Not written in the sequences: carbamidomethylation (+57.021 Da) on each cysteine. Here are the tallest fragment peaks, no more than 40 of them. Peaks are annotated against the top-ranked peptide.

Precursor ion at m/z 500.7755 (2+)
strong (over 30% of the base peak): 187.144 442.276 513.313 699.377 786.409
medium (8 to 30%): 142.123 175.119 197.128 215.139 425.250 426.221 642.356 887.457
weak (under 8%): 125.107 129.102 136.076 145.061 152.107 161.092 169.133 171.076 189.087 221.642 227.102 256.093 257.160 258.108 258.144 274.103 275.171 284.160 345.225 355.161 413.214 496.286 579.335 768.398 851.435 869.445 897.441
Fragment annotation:
175.119	y1 +R
345.225	y3 +GI
442.276	y4 +P
513.313	y5 +A
257.160	y5 2+
642.356	y6 +E
699.377	y7 +G
786.409	y8 +S
887.457	y9 +T
215.139	b2 +LT
425.250	y4-NH3
496.286	y5-NH3
768.398	y8-H2O
869.445	y9-H2O
197.128	b2-H2O
284.160	b3-H2O
187.144	a2
145.061	int(SG)
161.092	int(TS-CO)
171.076	int(TS-H2O)
189.087	int(TS)
256.093	int(SGE-H2O)
258.108	int(GEA)
274.103	int(SGE)
355.161	int(GEAP)
Assignment: LTSGEAPGIR - 99%
Molecular formula: C42H73N13O15
Mass error: +1.5 ppm
Explained intensity: 84%
Species: Homo sapiens
Residues whose order the peaks leave open: G8-I9

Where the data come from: Material from Homo sapiens was analysed. Protein digestion was performed with trypsin. The fragmentation method was HCD.